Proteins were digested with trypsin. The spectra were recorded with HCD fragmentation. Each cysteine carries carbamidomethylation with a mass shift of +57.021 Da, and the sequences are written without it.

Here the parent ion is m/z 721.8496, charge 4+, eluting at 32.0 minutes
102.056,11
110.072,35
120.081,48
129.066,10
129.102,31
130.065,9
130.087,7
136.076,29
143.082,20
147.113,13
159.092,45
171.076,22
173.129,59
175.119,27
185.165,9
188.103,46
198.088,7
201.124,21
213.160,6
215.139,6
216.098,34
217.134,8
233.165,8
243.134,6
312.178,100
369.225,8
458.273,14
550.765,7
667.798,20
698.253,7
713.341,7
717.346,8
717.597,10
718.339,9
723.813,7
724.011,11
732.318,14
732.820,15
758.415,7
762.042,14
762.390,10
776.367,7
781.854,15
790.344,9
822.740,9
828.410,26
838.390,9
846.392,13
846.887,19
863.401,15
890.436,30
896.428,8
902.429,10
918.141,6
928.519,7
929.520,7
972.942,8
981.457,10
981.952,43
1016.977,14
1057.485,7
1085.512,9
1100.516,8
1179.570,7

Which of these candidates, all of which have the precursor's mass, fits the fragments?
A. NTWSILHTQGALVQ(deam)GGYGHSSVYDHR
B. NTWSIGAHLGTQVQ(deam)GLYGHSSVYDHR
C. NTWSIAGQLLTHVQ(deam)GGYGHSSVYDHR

Option A. Matched ions (b and y): 16 for A, 8 for B and 11 for C.

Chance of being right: 99%
Interpreted peaks: 312.18 y2; 173.13 int SI-CO; 188.10 a2; 159.09 immonium W; 110.07 immonium H; 216.10 b2; 890.44 y24^3; 136.08 immonium Y; 175.12 y1; 828.41 y23^3; 201.12 int SI; 667.80 y12^2; 863.40 y7; 781.85 y14^2; 732.82 y13^2 M+1; 732.32 y13^2; 1016.98 y19^2; 724.01 y20^3; 129.07 int GA; 902.43 y17^2; 717.60 precursor-NH3^4; 185.17 int LV-CO; 838.39 y15^2; 1085.51 y20^2; 717.35 precursor-H2O^4; 776.37 y6; 723.81 y13-NH3^2; 198.09 b2-H2O; 1057.49 y9; 213.16 int LV